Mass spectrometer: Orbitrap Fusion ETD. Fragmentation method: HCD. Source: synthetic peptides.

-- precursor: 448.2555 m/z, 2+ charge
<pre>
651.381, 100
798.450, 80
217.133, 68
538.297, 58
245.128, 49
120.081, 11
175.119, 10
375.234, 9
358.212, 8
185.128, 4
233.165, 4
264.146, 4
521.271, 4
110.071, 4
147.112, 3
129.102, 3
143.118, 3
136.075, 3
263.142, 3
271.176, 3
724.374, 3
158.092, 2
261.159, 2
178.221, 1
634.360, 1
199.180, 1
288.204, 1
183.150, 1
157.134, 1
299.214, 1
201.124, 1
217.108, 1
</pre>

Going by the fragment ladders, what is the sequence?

The precursor, m/z 448.2555 with charge state 2+, has neutral mass 894.496 Da.

Series: y; read from: C-terminus; start: water plus a proton (19.018):
y1 175.119: +156.101 = R
y2 288.204: +113.085 = L/I
y3 375.234: +87.030 = S
y4 538.297: +163.063 = Y
y5 651.381: +113.084 = L/I
y6 798.450: +147.069 = F
Delta (MH+ - last y): 97.05 = P

Reading the b ions from the N-terminus, with a proton (1.007) as the start:
b2 245.128: +244.121 = a gap that fits F + P, or L/I + M (order open)
b3 358.212: +113.084 = L/I
b4 521.271: +163.059 = Y
(MH+ - H2O) less the final b ion: 356.22 = a gap, not read here

This spectrum was matched to PFIYSLR, which has a computed mass of 894.496 Da. The steps do not tell L from I, so the letters chosen there are not shown by the ladders.

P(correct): 0.98
Explained peaks:
mz,ion
175.119,y1 +R
288.204,y2 +L
375.234,y3 +S
538.297,y4 +Y
651.381,y5 +I
798.450,y6 +F
245.128,b2 +PF
358.212,b3 +I
521.271,b4 +Y
158.092,y1-NH3
271.176,y2-NH3
634.360,y5-NH3
217.133,a2
201.124,SL internal
233.165,FI-CO internal
261.159,FI internal
120.081,imm(F)
136.075,imm(Y)